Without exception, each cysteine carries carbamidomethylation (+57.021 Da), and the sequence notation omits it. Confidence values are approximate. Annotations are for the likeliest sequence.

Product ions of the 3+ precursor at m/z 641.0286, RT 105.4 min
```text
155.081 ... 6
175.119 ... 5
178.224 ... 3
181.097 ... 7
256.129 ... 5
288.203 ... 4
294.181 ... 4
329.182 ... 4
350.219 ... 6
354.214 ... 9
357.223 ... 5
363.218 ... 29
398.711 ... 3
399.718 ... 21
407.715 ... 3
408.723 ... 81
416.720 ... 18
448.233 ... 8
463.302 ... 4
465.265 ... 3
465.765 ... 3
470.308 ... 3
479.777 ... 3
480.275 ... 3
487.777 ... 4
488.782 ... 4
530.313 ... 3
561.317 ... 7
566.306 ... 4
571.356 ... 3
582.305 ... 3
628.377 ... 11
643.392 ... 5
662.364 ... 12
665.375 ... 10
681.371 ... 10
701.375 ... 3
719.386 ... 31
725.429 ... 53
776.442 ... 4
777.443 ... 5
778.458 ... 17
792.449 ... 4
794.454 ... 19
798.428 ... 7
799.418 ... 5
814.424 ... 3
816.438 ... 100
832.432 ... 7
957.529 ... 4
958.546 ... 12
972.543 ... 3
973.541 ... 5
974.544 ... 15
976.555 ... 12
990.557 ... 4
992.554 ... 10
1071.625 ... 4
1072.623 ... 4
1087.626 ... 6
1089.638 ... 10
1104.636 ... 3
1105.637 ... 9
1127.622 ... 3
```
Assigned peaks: 175.119 (y1 +R), 288.203 (y2 +L), 448.233 (y3 +C), 561.317 (y4 +L), 662.364 (y5 +T), 719.386 (y6 +G), 816.438 (y7 +P), 408.723 (y7²⁺), 465.265 (y8²⁺ +L), 1127.622 (y10 +PT), 582.305 (b4), 681.371 (b5 +V), 794.454 (b6 +L), 992.554 (b8 +PT), 1105.637 (b9 +L), 701.375 (y6-H2O), 798.428 (y7-H2O), 799.418 (y7-NH3), 399.718 (y7-H2O²⁺), 776.442 (b6-H2O), 974.544 (b8-H2O), 487.777 (b8-H2O²⁺), 1087.626 (b9-H2O), 155.081 (int(PG)), 256.129 (int(PGT)), 350.219 (int(LHV)), 463.302 (int(LHVL)), 465.765 (y8²⁺ isotope)
Candidates, best first:
  LW(diox)LHVLPTLPGTLCLR (0.85)
Modified residues: dioxidation on W2
Chemical formula: C89H145N23O22S
Theoretical neutral mass: 1920.0655 Da
Precursor mass error: -0.8 ppm
Cleavages seen: 11 of 15
Order taken from the database: L1-H4, P7-T8

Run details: The sample is from Homo sapiens. Proteins were cut into peptides with trypsin. Fragment spectra were generated by HCD and measured on Orbitrap Fusion Lumos.